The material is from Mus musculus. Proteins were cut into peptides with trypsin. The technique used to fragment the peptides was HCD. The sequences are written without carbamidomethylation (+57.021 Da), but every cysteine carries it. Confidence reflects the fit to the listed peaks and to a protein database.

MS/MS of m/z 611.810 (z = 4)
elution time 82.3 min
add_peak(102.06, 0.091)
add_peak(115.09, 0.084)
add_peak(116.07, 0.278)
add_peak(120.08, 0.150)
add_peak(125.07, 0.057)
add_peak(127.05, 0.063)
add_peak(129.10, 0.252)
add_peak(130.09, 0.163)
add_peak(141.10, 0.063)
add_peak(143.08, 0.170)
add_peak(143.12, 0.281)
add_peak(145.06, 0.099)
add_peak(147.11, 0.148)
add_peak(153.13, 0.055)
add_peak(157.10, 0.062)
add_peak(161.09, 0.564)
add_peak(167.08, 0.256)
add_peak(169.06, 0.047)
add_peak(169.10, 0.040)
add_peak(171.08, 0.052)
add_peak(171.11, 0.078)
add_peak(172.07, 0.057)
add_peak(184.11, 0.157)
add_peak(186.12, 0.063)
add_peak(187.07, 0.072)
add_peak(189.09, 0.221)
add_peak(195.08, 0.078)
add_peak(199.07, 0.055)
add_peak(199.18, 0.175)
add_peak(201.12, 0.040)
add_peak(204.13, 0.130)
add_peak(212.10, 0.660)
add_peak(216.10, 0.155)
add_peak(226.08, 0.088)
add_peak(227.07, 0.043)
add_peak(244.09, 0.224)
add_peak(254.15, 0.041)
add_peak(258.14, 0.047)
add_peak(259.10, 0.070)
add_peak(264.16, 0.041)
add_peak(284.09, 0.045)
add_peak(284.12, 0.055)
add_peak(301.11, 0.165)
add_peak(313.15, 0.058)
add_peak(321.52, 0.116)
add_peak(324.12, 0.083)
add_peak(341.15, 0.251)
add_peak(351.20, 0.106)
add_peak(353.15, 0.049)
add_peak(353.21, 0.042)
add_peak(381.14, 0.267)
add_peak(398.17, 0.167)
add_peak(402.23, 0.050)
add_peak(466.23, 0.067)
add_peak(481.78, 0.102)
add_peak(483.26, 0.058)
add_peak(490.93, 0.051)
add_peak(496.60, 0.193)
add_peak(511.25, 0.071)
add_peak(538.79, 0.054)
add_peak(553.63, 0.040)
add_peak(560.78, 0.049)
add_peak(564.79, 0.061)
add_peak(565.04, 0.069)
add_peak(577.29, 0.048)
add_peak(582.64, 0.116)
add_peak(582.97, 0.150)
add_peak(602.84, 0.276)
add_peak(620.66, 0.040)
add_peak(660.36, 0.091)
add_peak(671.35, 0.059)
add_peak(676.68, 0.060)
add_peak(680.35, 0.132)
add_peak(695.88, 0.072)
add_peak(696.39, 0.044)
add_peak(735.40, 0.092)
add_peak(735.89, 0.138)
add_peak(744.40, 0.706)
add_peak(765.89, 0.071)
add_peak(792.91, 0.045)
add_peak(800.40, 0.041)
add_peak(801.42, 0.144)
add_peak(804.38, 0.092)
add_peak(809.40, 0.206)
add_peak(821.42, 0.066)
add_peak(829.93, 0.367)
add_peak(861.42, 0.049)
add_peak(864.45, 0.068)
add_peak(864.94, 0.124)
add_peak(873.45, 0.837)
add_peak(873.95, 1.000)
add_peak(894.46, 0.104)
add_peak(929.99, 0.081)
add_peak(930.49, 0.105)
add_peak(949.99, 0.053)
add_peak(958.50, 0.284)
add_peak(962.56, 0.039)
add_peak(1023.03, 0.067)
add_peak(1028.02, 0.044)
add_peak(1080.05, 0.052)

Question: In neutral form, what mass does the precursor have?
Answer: Taking the proton mass 1.00728 off the m/z and then multiplying by 4 gives 2443.211 Da.

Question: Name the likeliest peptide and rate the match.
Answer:
  TSPNEGLSGNPADLERREAVFGK: 99%

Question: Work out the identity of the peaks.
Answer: {"immonium E": 102.06, "immonium F": 120.08, "SG-H2O internal": 127.05, "y1-H2O": 129.10, "y1-NH3": 130.09, "PA-CO internal": 141.10, "GL-CO internal": 143.12, "SG internal": 145.06, "y1": 147.11, "a2": 161.09, "EG-H2O internal": 169.06, "PA internal": 169.10, "b2-H2O": 171.08, "GL internal": 171.11, "GN internal": 172.07, "PN-CO internal": 184.11, "y2-H2O": 186.12, "EG internal": 187.07, "b2": 189.09, "LS internal": 201.12, "y2": 204.13, "PN internal": 212.10, "NE-CO internal": 216.10, "NE-H2O internal": 226.08, "NE internal": 244.09, "a3": 258.14, "SGN internal": 259.10, "PAD internal": 284.12, "NEG internal": 301.11, "y8+++": 321.52, "PNE internal": 341.15, "y3": 351.20, "PNEG internal": 398.17, "y10+++": 402.23, "y8++": 481.78, "y13+++": 496.60, "PNEGL internal": 511.25, "y15+++": 553.63, "y21++++": 564.79, "y21++++ isotope": 565.04, "y16+++": 582.64, "y16+++ isotope": 582.97, "y10++": 602.84, "y11++": 660.36, "y12++": 695.88, "y13-H2O++": 735.40, "y13-NH3++": 735.89, "y13++": 744.40, "y14-NH3++": 792.91, "y14++": 801.42, "y15-NH3++": 821.42, "y15++": 829.93, "y16-H2O++": 864.45, "y16-NH3++": 864.94, "y16++": 873.45, "y16++ isotope": 873.95, "y17++": 929.99, "y17++ isotope": 930.49, "y18-NH3++": 949.99, "y18++": 958.50, "y8": 962.56, "y19++": 1023.03, "y20++": 1080.05}